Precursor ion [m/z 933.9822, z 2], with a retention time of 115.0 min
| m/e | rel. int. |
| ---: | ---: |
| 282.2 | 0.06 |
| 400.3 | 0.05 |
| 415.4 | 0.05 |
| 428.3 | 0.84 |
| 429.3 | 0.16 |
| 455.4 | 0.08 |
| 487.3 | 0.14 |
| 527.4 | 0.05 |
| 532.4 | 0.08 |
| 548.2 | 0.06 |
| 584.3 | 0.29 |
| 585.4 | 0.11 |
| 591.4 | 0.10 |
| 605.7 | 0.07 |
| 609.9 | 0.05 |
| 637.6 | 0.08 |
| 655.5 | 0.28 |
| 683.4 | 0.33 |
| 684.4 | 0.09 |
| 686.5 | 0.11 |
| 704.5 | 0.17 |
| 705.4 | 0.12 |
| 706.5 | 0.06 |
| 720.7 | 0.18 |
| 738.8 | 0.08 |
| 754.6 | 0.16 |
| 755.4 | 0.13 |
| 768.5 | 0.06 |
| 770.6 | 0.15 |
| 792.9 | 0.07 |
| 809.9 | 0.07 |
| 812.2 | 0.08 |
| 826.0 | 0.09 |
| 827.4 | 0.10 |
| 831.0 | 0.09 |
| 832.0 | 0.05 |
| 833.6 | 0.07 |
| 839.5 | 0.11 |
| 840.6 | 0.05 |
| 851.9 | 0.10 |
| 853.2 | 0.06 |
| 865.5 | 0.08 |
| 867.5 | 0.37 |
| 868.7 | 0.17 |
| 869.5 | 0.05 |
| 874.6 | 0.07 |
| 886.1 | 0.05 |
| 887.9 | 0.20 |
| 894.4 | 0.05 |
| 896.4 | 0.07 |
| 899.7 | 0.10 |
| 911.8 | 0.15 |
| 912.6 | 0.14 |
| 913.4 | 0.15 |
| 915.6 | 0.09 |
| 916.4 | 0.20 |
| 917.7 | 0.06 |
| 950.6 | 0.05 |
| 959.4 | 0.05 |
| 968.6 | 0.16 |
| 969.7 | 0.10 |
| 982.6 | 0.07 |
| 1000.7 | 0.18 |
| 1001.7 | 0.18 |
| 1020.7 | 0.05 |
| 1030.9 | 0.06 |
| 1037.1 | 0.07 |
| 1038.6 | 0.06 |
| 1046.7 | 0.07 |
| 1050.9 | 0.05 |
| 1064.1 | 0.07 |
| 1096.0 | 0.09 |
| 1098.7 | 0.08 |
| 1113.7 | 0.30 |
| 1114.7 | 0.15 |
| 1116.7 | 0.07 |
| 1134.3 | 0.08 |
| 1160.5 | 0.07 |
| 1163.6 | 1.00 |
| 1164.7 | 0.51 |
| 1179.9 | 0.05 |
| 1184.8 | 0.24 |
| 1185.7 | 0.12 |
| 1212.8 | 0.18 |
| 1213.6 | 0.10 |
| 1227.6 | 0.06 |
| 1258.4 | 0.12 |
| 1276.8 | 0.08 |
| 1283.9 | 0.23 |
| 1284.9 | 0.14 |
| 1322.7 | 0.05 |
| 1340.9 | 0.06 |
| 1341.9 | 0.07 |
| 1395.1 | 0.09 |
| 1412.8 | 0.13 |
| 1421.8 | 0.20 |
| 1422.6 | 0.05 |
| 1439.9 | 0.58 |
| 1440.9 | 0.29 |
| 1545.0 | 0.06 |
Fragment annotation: 428.3 (y4) | 527.4 (y5 +V) | 770.6 (y7 +DQ) | 899.7 (y8 +E) | 1000.7 (y9 +T) | 1113.7 (y10 +L) | 1184.8 (y11 +A) | 1283.9 (y12 +V) | 1412.8 (y13 +E) | 455.4 (b4) | 584.3 (b5 +E) | 683.4 (b6 +V) | 754.6 (b7 +A) | 867.5 (b8 +L) | 968.6 (b9 +T) | 1212.8 (b11 +ED) | 1340.9 (b12 +Q) | 1439.9 (b13 +V) | 637.6 (y6-H2O) | 982.6 (y9-H2O) | 950.6 (b9-H2O) | 1322.7 (b12-H2O) | 1421.8 (b13-H2O) | 655.5 (y6 or a6) | 429.3 (y4 isotope) | 585.4 (b5 isotope) | 684.4 (b6 isotope) | 868.7 (b8 isotope) | 969.7 (b9 isotope) | 1114.7 (y10 isotope) | 1185.7 (y11 isotope) | 1213.6 (b11 isotope) | 1284.9 (y12 isotope) | 1440.9 (b13 isotope)
Sequence: PPEMEVALTEDQVPALK
Probability: 99%
Mods: none | Formula: C82H135N19O28S | Calculated monoisotopic mass: 1865.9445 Da | Protein: Microtubule-associated protein 4 (MAP4, P27816) | Termini: one end was not made by the enzyme

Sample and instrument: The sample analysed here came from Homo sapiens. Sample conditions: strain: CAL-51; material: cell lysate immunoprecipitate; health: breast carcinoma; treatment: PI3K alpha pull-down (p85alpha + p110alpha antibodies); extract: SDS-PAGE gel band above 170 kDa. Proteolysis: trypsin. The spectra were recorded on LTQ Orbitrap Elite. Fragments were measured at unit resolution, so match them within 0.5 m/z.